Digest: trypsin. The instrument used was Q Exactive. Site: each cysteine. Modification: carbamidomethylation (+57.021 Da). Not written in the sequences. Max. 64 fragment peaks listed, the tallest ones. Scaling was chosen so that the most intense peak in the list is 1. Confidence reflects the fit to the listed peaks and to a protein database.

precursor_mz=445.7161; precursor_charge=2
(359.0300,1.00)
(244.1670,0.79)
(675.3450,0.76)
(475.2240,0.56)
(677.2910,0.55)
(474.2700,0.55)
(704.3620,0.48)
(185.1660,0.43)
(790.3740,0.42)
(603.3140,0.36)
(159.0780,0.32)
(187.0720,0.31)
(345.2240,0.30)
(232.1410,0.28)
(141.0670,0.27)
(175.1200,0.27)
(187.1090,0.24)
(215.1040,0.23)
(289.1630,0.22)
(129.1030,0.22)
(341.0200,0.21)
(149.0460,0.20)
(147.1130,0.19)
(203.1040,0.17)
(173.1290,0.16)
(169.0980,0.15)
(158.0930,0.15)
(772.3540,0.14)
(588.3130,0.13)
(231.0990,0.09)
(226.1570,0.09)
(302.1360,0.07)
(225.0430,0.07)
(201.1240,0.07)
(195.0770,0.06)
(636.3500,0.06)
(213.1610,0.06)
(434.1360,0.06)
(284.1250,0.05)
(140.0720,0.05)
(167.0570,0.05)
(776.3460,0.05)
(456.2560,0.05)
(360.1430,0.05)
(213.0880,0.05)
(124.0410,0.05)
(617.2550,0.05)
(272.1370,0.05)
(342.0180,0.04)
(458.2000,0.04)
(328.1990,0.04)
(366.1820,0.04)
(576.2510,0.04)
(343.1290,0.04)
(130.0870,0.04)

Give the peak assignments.
158.0930	y1-NH3
159.0780	a2
175.1200	y1
187.0720	b2
232.1410	y2
328.1990	y3-NH3
345.2240	y3
360.1430	int(ETE)
456.2560	y4-H2O
474.2700	y4
603.3140	y5
704.3620	y6

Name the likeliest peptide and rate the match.
GETEEIGR (99%)

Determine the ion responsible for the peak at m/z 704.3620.
The annotation at m/z 704.3620 is y6, which stands for the last 6 residues (TEEIGR), charge 1+.